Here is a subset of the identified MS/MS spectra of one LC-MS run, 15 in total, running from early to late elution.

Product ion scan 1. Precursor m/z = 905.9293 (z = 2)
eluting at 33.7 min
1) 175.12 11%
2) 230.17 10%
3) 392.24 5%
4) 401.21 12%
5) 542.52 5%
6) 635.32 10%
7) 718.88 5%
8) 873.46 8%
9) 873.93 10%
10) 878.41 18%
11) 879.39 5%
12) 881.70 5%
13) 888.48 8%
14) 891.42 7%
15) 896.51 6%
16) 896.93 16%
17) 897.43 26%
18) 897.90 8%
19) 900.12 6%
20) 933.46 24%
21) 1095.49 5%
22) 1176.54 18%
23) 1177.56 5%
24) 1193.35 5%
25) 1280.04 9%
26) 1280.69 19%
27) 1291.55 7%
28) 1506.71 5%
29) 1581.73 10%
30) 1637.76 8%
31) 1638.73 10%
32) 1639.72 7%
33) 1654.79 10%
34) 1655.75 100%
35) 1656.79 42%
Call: [TMTpro]-SQDQDSEVNELSR
Certainty: highly likely
Alternative assignments: -
Precursor mass error: -12.4 ppm | Share of listed intensity explained: 27% | Cleavages seen: 4 of 12 | Source protein: Zinc finger CCCH domain-containing protein 18 (ZC3H18, Q86VM9) | Measured neutral mass: 1809.844 Da
Peak identities:
  897.43 precursor-H2O^2+i
  933.46 y8
  878.41 b5
  1176.54 y10
  896.93 precursor-H2O^2
  175.12 y1
  635.32 b3
  392.24 b1

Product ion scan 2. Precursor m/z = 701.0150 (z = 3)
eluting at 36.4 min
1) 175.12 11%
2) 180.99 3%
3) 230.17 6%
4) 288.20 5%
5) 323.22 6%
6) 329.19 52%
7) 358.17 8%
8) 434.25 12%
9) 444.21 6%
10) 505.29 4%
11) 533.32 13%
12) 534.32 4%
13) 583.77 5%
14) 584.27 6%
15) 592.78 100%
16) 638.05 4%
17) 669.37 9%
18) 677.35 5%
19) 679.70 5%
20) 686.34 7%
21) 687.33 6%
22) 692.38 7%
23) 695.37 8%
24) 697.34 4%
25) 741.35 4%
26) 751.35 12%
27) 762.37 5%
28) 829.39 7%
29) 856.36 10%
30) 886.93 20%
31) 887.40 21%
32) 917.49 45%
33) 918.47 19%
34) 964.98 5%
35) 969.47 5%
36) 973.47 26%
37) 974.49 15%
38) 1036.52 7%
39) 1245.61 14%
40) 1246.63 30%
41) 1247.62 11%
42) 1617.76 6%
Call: [TMTpro]-EVPTADPTGVDRDDGPR
Certainty: highly likely
Alternative assignments: -
Precursor mass error: -8.4 ppm | Share of listed intensity explained: 50% | Cleavages seen: 7 of 16 | Measured neutral mass: 2100.023 Da
Peak identities:
  592.78 y11^2
  329.19 y3
  917.49 b6
  886.93 b14^2
  533.32 b2
  434.25 b1
  175.12 y1
  358.17 y6^2
  584.27 y11-NH3^2
  444.21 y4
  583.77 y11-H2O^2
  697.34 y6-H2O

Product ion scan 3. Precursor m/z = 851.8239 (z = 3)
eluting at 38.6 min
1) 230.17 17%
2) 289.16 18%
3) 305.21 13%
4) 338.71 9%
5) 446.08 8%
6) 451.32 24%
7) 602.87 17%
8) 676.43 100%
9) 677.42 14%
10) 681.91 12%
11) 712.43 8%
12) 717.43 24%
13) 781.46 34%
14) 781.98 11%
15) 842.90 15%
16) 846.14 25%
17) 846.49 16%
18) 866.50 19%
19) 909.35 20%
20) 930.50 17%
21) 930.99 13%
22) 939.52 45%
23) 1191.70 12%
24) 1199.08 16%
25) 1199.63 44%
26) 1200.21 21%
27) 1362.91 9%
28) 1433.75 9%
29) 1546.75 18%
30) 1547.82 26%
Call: [TMTpro]-EK[TMTpro]PQISAAQSTQPQK[TMTpro]
Certainty: highly likely
Alternative assignments: -
Precursor mass error: -9.6 ppm | Share of listed intensity explained: 48% | Cleavages seen: 6 of 14 | Source protein: Ubiquitin-associated protein 2 (UBAP2, Q5T6F2) | Measured neutral mass: 2552.450 Da
Peak identities:
  676.43 y3
  939.52 b12^2
  781.46 b9^2
  846.14 precursor-NH3^3
  451.32 y1
  717.43 b8^2
  602.87 b5^2
  305.21 intact tag
  681.91 b7^2
  338.71 y3^2

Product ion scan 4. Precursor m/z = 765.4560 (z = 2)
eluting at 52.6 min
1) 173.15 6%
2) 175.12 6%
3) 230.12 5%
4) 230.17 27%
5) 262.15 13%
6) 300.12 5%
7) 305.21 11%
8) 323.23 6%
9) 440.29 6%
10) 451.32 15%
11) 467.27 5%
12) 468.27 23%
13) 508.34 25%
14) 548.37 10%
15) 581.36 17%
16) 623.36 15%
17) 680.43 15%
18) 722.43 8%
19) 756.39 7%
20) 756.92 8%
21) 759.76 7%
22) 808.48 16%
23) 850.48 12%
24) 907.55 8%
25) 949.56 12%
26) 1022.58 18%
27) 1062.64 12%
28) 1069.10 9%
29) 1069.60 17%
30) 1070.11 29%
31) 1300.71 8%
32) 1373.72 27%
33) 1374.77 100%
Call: [TMTpro]-YIVQVDGK[TMTpro]
Certainty: almost certain
Alternative assignments: -
Precursor mass error: -8.9 ppm | Share of listed intensity explained: 38% | Cleavages seen: 7 of 7 | Measured neutral mass: 1528.897 Da
Peak identities:
  508.34 y2
  468.27 b1
  1022.58 b6
  581.36 b2
  808.48 b4
  623.36 y3
  451.32 y1
  680.43 b3
  949.56 y6
  1062.64 y7
  305.21 intact tag
  907.55 b5
  722.43 y4

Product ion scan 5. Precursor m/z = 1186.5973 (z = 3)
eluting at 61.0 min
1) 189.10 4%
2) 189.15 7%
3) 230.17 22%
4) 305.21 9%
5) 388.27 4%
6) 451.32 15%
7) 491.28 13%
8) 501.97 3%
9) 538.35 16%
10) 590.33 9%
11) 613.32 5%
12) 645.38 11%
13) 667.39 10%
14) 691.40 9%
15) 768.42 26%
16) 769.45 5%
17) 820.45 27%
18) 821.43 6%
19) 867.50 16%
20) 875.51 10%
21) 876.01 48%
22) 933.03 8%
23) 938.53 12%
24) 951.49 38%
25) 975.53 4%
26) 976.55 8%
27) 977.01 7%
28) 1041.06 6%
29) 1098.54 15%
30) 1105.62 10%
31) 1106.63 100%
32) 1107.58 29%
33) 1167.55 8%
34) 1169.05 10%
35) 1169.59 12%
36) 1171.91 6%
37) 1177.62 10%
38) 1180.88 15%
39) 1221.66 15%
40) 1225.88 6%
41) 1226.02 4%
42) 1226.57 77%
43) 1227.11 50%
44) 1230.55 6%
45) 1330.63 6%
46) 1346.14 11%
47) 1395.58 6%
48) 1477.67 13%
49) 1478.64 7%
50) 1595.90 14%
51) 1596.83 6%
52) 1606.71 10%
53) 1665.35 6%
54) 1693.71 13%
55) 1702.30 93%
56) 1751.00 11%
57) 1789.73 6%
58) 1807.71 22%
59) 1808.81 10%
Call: [TMTpro]-GEVTEMFSYEESNPK[TMTpro]DPAAVTESK[TMTpro]
Certainty: almost certain
Alternative assignments: -
Precursor mass error: -10.2 ppm | Share of listed intensity explained: 58% | Cleavages seen: 18 of 23 | Source protein: Signal peptide peptidase (HM13, Q8TCT9) | Measured neutral mass: 3556.770 Da
Peak identities:
  1106.63 y8
  1226.57 b16^2
  876.01 y11^2
  951.49 b6
  820.45 b5
  768.42 y4
  867.50 y5
  538.35 y2
  451.32 y1
  1221.66 y9
  1098.54 b7
  491.28 b2
  1477.67 b10
  938.53 y6
  1751.00 y11
  1346.14 b19^2
  645.38 internal PK[TMTpro]D
  1169.05 b15^2
  1606.71 b11
  667.39 y3
  590.33 b3
  305.21 intact tag
  691.40 b4
  933.03 y12^2
  976.55 y13^2
  1167.55 b8-H2O
  1041.06 y14^2
  1330.63 b9-H2O

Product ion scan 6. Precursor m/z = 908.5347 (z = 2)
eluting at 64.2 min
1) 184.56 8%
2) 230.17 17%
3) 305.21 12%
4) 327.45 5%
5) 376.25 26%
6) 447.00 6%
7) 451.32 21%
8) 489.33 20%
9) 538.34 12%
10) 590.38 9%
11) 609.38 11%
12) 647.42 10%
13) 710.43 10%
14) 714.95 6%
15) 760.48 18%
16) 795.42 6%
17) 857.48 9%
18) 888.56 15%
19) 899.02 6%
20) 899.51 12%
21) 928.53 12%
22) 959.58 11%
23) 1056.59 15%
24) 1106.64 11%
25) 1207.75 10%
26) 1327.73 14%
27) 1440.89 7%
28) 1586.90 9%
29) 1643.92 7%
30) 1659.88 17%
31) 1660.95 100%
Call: [TMTpro]-AITGIQAFTASK[TMTpro]
Certainty: almost certain
Alternative assignments: -
Precursor mass error: -11.2 ppm | Share of listed intensity explained: 53% | Cleavages seen: 10 of 11 | Source protein: Glutaryl-CoA dehydrogenase, mitochondrial (GCDH, Q92947) | Measured neutral mass: 1815.055 Da
Peak identities:
  376.25 b1
  451.32 y1
  489.33 b2
  760.48 b5
  888.56 b6
  1056.59 y7
  1327.73 y10
  899.51 precursor-H2O^2
  305.21 intact tag
  538.34 y2
  928.53 y6
  1106.64 b8
  609.38 y3
  959.58 b7
  710.43 y4
  590.38 b3
  857.48 y5

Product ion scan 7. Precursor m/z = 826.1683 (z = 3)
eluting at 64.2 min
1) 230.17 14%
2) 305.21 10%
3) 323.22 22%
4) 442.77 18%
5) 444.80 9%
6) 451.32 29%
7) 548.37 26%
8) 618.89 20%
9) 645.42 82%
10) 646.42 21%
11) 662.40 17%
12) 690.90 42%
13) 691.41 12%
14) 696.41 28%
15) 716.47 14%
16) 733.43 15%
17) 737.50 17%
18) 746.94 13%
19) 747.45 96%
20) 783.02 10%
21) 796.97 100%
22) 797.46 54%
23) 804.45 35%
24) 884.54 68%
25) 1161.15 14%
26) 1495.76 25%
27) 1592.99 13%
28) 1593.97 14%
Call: [TMTpro]-K[TMTpro]PMSLASGLVPAAPPK[TMTpro]
Certainty: almost certain
Alternative assignments: -
Precursor mass error: -9.6 ppm | Share of listed intensity explained: 67% | Cleavages seen: 10 of 15 | Source protein: Microtubule-associated protein 4 (MAP4, P27816) | Measured neutral mass: 2475.483 Da
Peak identities:
  796.97 b10^2
  747.45 b9^2
  645.42 y3
  884.54 y6
  690.90 b8^2
  451.32 y1
  548.37 y2
  323.22 y3^2
  618.89 b6^2
  442.77 y6^2
  737.50 b1
  662.40 b7^2
  716.47 y4
  1592.99 b10

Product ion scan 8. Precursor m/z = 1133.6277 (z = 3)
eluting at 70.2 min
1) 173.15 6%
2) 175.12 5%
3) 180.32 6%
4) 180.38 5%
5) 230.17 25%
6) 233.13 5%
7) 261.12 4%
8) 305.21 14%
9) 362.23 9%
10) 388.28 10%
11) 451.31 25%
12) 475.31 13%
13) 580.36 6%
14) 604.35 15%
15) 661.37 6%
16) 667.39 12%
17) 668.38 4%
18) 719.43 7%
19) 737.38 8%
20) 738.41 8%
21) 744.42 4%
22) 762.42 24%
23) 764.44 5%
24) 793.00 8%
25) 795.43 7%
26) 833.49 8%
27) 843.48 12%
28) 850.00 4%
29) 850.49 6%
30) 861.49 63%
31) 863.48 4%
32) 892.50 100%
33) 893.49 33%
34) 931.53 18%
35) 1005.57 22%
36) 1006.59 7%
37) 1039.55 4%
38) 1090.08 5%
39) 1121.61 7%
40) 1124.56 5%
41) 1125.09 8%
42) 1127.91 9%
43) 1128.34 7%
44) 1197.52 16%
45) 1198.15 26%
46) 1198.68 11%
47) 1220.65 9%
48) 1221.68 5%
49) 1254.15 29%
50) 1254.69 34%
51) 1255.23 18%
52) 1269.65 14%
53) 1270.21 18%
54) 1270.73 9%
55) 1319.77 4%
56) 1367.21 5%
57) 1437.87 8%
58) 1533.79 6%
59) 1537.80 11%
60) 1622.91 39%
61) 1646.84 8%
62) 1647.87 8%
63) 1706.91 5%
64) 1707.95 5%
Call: [TMTpro]-GIEGTVPYVTTDYNFK[TMTpro]LPGASEK[TMTpro]
Certainty: highly likely
Alternative assignments: -
Precursor mass error: +0.6 ppm | Share of listed intensity explained: 50% | Cleavages seen: 20 of 22 | Source protein: Polynucleotide 5'-hydroxyl-kinase NOL9 (NOL9, Q5SY16) | Measured neutral mass: 3397.861 Da
Peak identities:
  892.50 y6
  861.49 b6
  451.31 y1
  762.42 b5
  1005.57 y7
  931.53 y11^2
  604.35 b3
  305.21 intact tag
  475.31 b2
  667.39 y3
  843.48 b6-H2O
  1537.80 b12
  1220.65 b9
  362.23 b1
  793.00 y9^2
  1437.87 y8
  738.41 y4
  795.43 y5
  719.43 y8^2
  1121.61 b8
  661.37 b4
  580.36 y2
  1090.08 y14^2
  233.13 internal PY-CO
  850.00 y10^2
  1039.55 y13^2
  744.42 b5-H2O
  261.12 internal PY

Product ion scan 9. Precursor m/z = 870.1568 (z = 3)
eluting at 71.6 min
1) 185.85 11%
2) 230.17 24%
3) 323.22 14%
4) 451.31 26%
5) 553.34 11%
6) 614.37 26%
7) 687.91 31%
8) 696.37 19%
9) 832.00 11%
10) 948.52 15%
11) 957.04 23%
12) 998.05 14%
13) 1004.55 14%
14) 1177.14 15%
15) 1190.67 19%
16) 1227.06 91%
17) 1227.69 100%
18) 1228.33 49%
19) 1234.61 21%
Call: [TMTpro]-YLDFK[TMTpro]VTEGSFVYK[TMTpro]
Certainty: highly likely
Alternative assignments: -
Precursor mass error: -10.9 ppm | Share of listed intensity explained: 31% | Cleavages seen: 6 of 13 | Measured neutral mass: 2607.449 Da
Peak identities:
  687.91 b6^2
  451.31 y1
  614.37 y2
  957.04 y11^2
  696.37 b3
  948.52 b11^2
  1004.55 y6
  998.05 b12^2

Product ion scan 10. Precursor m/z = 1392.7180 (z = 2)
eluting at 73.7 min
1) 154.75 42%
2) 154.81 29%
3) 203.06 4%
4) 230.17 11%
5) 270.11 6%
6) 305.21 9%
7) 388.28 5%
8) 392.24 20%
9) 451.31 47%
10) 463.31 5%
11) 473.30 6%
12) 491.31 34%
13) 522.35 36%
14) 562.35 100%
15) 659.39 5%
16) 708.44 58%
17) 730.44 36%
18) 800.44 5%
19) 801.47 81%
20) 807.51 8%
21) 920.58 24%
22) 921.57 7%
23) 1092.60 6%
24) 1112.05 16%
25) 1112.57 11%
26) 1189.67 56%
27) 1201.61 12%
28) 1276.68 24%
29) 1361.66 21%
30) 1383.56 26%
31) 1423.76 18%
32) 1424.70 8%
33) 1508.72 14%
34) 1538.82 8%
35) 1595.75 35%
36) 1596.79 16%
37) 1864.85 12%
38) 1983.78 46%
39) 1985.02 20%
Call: [TMTpro]-SVAPAAPTSC[Carbamidomethyl]DFSPGDLVWAK[TMTpro]
Certainty: almost certain
Alternative assignments: -
Precursor mass error: -8.4 ppm | Share of listed intensity explained: 70% | Cleavages seen: 15 of 20 | Source protein: DNA mismatch repair protein Msh6 (MSH6, P52701) | Measured neutral mass: 2783.421 Da
Peak identities:
  562.35 b3
  801.47 b6
  708.44 y3
  1189.67 y8
  451.31 y1
  522.35 y2
  730.44 b5
  1595.75 b13
  491.31 b2
  920.58 y5
  1361.66 b11
  392.24 b1
  1423.76 y10
  1112.05 y18^2
  1508.72 b12
  1864.85 b16
  305.21 intact tag
  807.51 y4
  1538.82 y11
  473.30 b2-H2O
  463.31 a2
  659.39 b4

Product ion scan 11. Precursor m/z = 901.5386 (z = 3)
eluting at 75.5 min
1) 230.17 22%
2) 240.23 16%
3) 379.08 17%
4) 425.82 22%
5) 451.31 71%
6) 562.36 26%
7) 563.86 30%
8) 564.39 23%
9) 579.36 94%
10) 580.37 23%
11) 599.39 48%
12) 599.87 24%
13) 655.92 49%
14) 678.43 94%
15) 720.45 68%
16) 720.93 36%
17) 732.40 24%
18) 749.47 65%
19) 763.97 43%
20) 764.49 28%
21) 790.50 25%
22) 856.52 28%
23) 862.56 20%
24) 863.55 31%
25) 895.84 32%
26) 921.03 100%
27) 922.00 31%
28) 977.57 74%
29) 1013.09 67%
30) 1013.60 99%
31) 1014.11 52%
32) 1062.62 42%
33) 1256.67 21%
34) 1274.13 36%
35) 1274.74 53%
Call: [TMTpro]-K[TMTpro]IYLAIESANELAVQK[TMTpro]
Certainty: almost certain
Alternative assignments: -
Precursor mass error: -9.6 ppm | Share of listed intensity explained: 52% | Cleavages seen: 11 of 15 | Measured neutral mass: 2701.594 Da
Peak identities:
  921.03 b11^2
  678.43 y3
  977.57 b12^2
  451.31 y1
  720.45 b7^2
  1013.09 b13^2
  749.47 y4
  655.92 b6^2
  599.39 b5^2
  763.97 b8^2
  1062.62 b14^2
  563.86 b4^2
  856.52 b10^2
  862.56 y5

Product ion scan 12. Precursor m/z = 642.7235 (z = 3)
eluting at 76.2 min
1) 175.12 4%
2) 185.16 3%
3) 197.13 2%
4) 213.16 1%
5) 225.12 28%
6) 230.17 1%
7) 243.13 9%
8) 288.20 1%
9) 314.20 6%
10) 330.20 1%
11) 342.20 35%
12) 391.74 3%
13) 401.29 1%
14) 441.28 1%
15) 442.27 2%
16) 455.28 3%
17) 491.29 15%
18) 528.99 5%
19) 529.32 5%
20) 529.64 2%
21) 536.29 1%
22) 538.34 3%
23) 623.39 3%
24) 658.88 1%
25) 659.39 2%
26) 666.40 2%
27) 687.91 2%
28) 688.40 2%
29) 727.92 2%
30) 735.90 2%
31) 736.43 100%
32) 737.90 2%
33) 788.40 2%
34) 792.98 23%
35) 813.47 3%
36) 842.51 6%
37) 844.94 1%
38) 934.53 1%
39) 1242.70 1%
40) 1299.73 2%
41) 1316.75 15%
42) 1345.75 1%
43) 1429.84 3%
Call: [Acetyl]-SLVIPEK[TMTpro]FQHILR
Certainty: highly likely
Alternative assignments: -
Precursor mass error: +3.3 ppm | Share of listed intensity explained: 78% | Cleavages seen: 11 of 12 | Measured neutral mass: 1925.149 Da
Peak identities:
  736.43 y9^2
  342.20 b3
  225.12 b2-H2O
  792.98 y10^2
  243.13 b2
  842.51 y11^2
  314.20 a3
  528.99 y10^3
  175.12 y1
  623.39 y7^2
  185.16 internal LV-CO
  455.28 b4
  813.47 y6
  538.34 y4
  687.91 y8^2
  727.92 y9-NH3^2
  666.40 y5
  288.20 y2
  213.16 internal LV
  401.29 y3
  934.53 internal PEK[TMTpro]FQ

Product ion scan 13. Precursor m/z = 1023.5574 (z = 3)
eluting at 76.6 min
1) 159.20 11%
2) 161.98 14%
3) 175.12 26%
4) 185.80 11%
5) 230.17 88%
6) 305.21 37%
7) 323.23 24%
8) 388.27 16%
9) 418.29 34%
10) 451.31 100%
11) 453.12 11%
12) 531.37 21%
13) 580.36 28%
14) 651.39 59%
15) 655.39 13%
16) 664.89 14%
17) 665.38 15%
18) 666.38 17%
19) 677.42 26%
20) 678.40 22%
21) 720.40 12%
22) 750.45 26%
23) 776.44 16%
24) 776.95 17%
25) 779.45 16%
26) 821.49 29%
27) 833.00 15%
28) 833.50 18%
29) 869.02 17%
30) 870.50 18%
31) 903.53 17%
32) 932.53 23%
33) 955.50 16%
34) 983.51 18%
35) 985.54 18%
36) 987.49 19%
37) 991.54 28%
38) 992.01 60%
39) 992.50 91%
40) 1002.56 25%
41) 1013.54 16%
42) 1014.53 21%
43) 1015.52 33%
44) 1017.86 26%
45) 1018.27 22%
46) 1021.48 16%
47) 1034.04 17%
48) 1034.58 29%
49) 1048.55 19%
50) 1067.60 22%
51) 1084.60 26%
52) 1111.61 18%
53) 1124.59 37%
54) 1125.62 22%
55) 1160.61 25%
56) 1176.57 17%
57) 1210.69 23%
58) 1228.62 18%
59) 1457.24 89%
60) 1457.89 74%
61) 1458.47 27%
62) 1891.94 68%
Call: [TMTpro]-LLEENVSAFK[TMTpro]TEYDAVAEK[TMTpro]
Certainty: almost certain
Alternative assignments: -
Precursor mass error: -12.9 ppm | Share of listed intensity explained: 28% | Cleavages seen: 12 of 18 | Source protein: Structural maintenance of chromosomes protein 4 (SMC4, Q9NTJ3) | Measured neutral mass: 3067.650 Da
Peak identities:
  451.31 y1
  651.39 y3
  1124.59 b14^2
  305.21 intact tag
  418.29 b1
  821.49 y5
  580.36 y2
  750.45 y4
  1002.56 b6
  531.37 b2
  985.54 b12^2
  870.50 b10^2
  1228.62 y8
  1034.04 y13^2
  903.53 b5

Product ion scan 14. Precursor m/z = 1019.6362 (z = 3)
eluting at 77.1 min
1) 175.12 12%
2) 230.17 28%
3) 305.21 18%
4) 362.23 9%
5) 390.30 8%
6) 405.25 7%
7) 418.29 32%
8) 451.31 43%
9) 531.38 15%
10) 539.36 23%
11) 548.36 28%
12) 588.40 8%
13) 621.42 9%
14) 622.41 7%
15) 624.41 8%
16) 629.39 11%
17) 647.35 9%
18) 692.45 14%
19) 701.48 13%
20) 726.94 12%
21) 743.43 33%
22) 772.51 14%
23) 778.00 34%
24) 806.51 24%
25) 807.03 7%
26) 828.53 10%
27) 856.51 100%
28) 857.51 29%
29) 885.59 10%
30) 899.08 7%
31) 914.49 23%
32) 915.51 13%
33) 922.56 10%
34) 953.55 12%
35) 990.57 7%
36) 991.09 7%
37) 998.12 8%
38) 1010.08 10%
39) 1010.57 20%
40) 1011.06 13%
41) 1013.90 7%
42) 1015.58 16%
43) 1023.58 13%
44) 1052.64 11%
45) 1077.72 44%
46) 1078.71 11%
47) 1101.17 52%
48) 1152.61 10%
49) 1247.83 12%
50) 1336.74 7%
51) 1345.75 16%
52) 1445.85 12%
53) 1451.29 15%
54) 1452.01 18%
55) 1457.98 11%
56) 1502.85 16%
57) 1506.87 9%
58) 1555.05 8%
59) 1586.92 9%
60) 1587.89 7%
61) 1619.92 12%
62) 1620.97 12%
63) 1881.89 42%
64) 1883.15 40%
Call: [TMTpro]-GPGLNLPPPIGGAGPPLGLPK[TMTpro]PK[TMTpro]
Certainty: highly likely
Alternative assignments: -
Precursor mass error: +4.4 ppm | Share of listed intensity explained: 46% | Cleavages seen: 13 of 22 | Source protein: Proline-rich protein PRCC (PRCC, Q92733) | Measured neutral mass: 3055.887 Da
Peak identities:
  856.51 b6
  1101.17 y17^2
  1077.72 y4
  451.31 y1
  778.00 y9^2
  743.43 b5
  548.36 y2
  806.51 y10^2
  539.36 y4^2
  305.21 intact tag
  1502.85 b14
  1445.85 b13
  953.55 b7
  1247.83 y6
  1052.64 y16^2
  629.39 b4
  1457.98 y8
  362.23 b1
  624.41 y6^2
  405.25 internal LPPP
  899.08 y13^2

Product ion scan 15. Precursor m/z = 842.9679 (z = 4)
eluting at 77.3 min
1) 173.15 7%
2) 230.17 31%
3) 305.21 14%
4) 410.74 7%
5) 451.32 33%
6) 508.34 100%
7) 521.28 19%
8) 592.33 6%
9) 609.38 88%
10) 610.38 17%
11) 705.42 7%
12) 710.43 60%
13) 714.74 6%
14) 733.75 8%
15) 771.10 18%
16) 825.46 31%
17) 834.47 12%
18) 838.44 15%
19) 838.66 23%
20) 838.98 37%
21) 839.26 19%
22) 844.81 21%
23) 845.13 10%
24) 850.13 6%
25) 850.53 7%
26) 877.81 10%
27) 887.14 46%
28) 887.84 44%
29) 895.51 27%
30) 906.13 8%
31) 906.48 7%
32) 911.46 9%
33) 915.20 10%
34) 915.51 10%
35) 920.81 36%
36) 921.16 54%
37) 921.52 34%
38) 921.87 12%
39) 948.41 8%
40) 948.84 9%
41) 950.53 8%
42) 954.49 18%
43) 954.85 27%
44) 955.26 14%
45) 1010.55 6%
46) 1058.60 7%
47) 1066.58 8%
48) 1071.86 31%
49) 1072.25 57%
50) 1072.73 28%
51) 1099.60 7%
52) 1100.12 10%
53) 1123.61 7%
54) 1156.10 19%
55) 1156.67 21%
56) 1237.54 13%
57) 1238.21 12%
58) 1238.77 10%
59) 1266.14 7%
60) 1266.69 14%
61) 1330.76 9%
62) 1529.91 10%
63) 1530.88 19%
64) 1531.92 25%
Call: [TMTpro]-TDAISEEK[TMTpro]LREIFGLYGQTTGK[TMTpro]
Certainty: highly likely
Alternative assignments: -
Precursor mass error: -11.4 ppm | Share of listed intensity explained: 37% | Cleavages seen: 10 of 21 | Measured neutral mass: 3367.842 Da
Peak identities:
  508.34 y2
  609.38 y3
  710.43 y4
  887.14 b18^3
  920.81 b19^3
  451.32 y1
  825.46 b16^3
  895.51 y6
  521.28 b2
  771.10 b15^3
  1099.60 b14^2
  410.74 y5-H2O^2
  705.42 b4
  592.33 b3

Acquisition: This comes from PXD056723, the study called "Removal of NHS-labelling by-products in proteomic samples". The study's record names Homo sapiens and Bos taurus. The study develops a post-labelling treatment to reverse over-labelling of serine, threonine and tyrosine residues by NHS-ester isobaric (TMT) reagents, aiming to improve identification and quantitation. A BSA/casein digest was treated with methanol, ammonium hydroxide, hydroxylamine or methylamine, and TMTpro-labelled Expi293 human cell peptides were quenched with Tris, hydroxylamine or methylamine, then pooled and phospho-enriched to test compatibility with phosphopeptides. Sample conditions: strain: Expi293; material: cell line tryptic peptides; treatment: Tris quench. The enzyme used for digestion was trypsin. Acquisition: HCD on Orbitrap Ascend.